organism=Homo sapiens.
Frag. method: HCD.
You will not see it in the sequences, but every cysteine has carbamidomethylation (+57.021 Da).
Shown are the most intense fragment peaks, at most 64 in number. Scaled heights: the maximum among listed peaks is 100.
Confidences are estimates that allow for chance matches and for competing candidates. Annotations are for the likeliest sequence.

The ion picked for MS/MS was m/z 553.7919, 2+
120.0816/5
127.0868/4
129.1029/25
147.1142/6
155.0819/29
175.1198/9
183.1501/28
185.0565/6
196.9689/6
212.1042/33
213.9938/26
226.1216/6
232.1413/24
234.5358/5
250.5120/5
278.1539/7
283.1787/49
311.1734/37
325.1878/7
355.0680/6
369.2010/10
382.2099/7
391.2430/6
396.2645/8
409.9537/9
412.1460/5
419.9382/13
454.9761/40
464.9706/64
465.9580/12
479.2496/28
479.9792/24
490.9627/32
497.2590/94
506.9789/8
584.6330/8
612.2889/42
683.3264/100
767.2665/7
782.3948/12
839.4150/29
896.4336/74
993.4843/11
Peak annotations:
175.1198,y1 +R
232.1413,y2 +G
369.2010,y3 +H
497.2590,y4 +Q
612.2889,y5 +D
683.3264,y6 +A
782.3948,y7 +V
839.4150,y8 +G
896.4336,y9 +G
993.4843,y10 +P
325.1878,b4
479.2496,y4-H2O
183.1501,a2
127.0868,internal PG-CO
155.0819,internal PG
212.1042,internal PGG
311.1734,internal PGGV
382.2099,internal PGGVA
Proposed peptide: LPGGVADQHGR
Probability correct: 0.99
Next best: none
Mass error: +5.8 ppm
Matched intensity: 60%
Backbone bonds with an ion: 10 of 10
Protein: Multiple PDZ domain protein (MPDZ, O75970)
Taxon: Homo sapiens
Precursor neutral mass: 1105.569 Da
Residues whose order the peaks leave open: none